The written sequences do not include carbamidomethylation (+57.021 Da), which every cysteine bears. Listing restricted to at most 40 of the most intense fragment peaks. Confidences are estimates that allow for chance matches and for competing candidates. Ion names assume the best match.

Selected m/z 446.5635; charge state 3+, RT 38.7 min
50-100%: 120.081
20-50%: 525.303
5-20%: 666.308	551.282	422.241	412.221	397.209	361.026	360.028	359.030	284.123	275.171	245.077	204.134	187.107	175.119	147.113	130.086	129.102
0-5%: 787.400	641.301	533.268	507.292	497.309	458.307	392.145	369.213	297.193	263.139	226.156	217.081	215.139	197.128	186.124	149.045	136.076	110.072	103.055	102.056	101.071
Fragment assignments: 120.08 -> Imm-F; 525.30 -> b5; 129.10 -> y1-H2O; 204.13 -> y2; 275.17 -> y3; 147.11 -> y1; 666.31 -> y6; 284.12 -> int. PAD; 422.24 -> y4; 412.22 -> b4; 130.09 -> y1-NH3; 245.08 -> int. DE; 551.28 -> y5; 187.11 -> y2-NH3; 397.21 -> int. PADL; 186.12 -> y2-H2O; 297.19 -> b3; 102.06 -> Imm-E; 217.08 -> int. DE-CO; 497.31 -> a5; 226.16 -> b2; 507.29 -> b5-H2O; 787.40 -> b7; 392.15 -> int. FDE; 533.27 -> y5-H2O
Candidate peptides: {"KPADLFDEFAGK": 0.99}
Modifications: none
Calculated monoisotopic mass: 1336.6663 Da
Precursor error: +1.8 ppm
Order taken from the database: K1-P2

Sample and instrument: Digestion enzyme: trypsin. Spectra were recorded on Q Exactive HF using HCD fragmentation.